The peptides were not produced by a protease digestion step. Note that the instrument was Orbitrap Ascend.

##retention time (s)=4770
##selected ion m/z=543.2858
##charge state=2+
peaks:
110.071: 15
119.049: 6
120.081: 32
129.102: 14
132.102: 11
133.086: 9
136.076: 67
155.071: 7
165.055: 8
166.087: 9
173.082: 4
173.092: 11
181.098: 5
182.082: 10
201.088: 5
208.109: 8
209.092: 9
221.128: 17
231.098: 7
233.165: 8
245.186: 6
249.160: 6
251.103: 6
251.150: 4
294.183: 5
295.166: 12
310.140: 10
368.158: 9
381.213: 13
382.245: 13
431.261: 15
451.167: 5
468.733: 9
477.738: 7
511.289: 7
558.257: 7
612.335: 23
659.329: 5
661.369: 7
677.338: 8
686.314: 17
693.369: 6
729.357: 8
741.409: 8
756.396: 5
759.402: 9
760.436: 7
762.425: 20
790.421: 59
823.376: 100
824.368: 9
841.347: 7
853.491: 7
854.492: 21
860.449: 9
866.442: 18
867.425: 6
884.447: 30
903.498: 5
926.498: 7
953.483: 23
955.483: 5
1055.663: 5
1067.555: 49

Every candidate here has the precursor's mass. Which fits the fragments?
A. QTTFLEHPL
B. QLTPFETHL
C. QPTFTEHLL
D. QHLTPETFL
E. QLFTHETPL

C, which is QPTFTEHLL. Number of matched b and y ions: 2 for A, 2 for B, 8 for C, 2 for D and 2 for E.

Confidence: 0.99
Ion assignments: 823.376 [b7-18] | 120.081 [Imm-F] | 612.335 [y5] | 686.314 [b6-18] | 110.071 [Imm-H] | 382.245 [y3] | 132.102 [y1] | 310.140 [b3-17] | 209.092 [b2-17] | 468.733 [b8-18^2] | 759.402 [y6] | 860.449 [y7] | 368.158 [internal TEH] | 208.109 [b2-18] | 477.738 [b8^2] | 511.289 [y4] | 558.257 [b5-17] | 245.186 [y2]